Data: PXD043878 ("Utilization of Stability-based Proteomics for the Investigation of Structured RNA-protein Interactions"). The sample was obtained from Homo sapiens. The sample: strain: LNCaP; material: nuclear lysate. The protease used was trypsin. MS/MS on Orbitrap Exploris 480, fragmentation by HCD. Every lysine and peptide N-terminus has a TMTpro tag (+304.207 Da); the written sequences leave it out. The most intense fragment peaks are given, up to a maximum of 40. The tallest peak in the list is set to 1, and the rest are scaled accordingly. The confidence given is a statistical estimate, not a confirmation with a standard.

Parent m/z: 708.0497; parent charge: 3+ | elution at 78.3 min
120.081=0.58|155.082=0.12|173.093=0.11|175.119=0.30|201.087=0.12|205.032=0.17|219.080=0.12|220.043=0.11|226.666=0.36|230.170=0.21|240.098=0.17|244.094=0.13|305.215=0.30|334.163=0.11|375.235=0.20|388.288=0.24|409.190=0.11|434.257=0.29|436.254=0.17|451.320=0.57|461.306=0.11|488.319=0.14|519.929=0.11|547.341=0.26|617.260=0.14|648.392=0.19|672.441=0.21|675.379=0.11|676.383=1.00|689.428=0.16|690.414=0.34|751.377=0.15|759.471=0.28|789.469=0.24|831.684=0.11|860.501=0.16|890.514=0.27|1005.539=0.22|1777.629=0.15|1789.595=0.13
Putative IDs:
* EIEIAEQDMSALISLR: very strong, 99%
PTMs: only the fixed ones
Chemical formula: C85[13C]7H157N21[15N]2O31S
Matched intensity: 51%
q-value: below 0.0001
Measured neutral mass: 2121.127 Da
Peak annotations:
mz,ion
173.093,int AE-CO
175.119,y1
201.087,int AE
219.080,int MS
244.094,int QD
305.215,intact tag
375.235,y3
434.257,b1
488.319,y4
547.341,b2
648.392,a3
672.441,y6
676.383,b3
759.471,y7
789.469,b4
860.501,b5
890.514,y8
1005.539,y9